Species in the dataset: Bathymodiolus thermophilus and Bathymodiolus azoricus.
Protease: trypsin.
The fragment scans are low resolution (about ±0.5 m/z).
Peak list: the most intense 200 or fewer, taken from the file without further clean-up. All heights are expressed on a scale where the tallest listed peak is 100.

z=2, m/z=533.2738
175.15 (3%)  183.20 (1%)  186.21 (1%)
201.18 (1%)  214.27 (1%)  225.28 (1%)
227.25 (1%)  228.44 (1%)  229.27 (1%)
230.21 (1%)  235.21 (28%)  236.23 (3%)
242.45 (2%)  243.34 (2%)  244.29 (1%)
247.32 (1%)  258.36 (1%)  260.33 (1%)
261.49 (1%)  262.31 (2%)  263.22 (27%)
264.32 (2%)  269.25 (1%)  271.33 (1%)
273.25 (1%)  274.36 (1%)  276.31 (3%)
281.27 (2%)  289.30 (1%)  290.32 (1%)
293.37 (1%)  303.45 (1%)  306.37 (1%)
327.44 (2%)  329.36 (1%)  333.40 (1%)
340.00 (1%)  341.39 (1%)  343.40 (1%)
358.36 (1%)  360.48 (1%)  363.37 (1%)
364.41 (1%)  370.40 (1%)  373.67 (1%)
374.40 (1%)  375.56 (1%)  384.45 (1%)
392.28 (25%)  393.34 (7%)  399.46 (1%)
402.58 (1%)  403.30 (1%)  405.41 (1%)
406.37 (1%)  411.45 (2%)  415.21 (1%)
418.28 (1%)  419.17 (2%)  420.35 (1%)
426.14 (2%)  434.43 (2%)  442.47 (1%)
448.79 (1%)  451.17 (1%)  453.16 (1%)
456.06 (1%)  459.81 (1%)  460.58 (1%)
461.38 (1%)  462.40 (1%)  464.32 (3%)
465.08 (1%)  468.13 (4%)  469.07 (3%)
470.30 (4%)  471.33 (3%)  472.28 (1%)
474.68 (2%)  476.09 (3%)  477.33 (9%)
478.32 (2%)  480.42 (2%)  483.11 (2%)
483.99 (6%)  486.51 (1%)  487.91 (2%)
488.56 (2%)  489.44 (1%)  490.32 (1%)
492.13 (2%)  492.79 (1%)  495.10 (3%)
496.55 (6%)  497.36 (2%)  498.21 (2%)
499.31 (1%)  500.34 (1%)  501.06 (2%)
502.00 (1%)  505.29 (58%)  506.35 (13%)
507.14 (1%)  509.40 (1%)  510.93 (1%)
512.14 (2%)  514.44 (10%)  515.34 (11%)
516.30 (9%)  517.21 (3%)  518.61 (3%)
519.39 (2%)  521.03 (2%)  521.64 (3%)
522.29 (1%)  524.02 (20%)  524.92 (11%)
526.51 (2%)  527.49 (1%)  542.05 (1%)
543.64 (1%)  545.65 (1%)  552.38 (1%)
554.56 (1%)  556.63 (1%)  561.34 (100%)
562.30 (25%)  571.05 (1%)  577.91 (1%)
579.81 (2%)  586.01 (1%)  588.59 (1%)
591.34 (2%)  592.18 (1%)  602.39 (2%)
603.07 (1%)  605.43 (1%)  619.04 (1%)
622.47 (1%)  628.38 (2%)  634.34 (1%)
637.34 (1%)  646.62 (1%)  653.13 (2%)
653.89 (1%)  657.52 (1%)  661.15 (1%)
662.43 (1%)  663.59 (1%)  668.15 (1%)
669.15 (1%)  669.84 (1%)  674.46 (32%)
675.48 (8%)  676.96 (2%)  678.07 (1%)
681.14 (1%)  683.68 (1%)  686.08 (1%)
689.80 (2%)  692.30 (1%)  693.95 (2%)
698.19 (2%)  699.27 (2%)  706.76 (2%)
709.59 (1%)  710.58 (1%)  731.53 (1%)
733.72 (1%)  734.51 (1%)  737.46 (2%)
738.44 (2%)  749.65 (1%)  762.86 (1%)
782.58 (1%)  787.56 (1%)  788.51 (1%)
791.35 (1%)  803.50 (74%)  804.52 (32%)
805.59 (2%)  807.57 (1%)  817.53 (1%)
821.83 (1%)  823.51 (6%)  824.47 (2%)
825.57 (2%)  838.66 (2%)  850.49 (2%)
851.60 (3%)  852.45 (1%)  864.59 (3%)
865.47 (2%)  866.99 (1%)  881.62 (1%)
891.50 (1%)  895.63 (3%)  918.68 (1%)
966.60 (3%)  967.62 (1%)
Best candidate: VYELPMASR
Probability correct: 99%
Elemental formula: C47H76N12O14S
Error: +0.5 ppm
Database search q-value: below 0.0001
Neutral mass: 1064.533 Da
Residues whose order the peaks leave open: M6-A7
Annotated peaks: 175.15 is y1 | 262.31 is y2 | 464.32 is y4 | 561.34 is y5 | 281.27 is y5^2+ | 674.46 is y6 | 803.50 is y7 | 966.60 is y8 | 263.22 is b2 | 392.28 is b3 | 505.29 is b4 | 602.39 is b5 | 235.21 is a2 | 477.33 is a4 | 393.34 is b3 13C | 506.35 is b4 13C | 562.30 is y5 13C | 675.48 is y6 13C | 967.62 is y8 13C